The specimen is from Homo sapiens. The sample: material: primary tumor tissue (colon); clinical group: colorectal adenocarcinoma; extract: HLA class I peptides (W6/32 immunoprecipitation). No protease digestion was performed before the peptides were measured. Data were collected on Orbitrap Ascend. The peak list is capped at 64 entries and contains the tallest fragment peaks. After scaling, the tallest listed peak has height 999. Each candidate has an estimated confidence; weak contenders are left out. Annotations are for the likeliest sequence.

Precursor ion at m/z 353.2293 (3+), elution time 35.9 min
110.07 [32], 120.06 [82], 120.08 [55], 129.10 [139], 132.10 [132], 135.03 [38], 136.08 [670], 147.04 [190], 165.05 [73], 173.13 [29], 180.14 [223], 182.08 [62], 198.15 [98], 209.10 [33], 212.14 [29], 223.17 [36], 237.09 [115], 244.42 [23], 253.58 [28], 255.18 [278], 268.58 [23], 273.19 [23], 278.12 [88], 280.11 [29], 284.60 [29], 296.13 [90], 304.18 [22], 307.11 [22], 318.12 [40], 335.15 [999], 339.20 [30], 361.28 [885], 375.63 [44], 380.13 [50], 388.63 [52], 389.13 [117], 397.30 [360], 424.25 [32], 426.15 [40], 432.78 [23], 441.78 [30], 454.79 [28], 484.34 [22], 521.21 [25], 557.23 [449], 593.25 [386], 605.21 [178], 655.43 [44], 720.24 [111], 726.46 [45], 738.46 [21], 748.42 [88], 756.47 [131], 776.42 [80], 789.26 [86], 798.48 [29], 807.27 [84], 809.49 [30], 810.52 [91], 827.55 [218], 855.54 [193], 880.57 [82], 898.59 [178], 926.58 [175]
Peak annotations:
b2 2+	129.10
y1	132.10
b3-H2O 2+	198.15
b4-NH3 2+	255.18
b8-H2O 2+	454.79
b5	655.43
b6-H2O	738.46
b6	756.47
b7	855.54
a8	898.59
b8	926.58
Potential peptides: {"KKRLETVAL": "99%"}
Mass error: +0.5 ppm
Share of listed intensity explained: 17%
Cleavages seen: 5 of 8
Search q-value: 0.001
Protein match: Microtubule-actin cross-linking factor 1, isoforms 1/2/3/4/5 (MACF1, Q9UPN3)
Residues the ladder does not order: R3-E5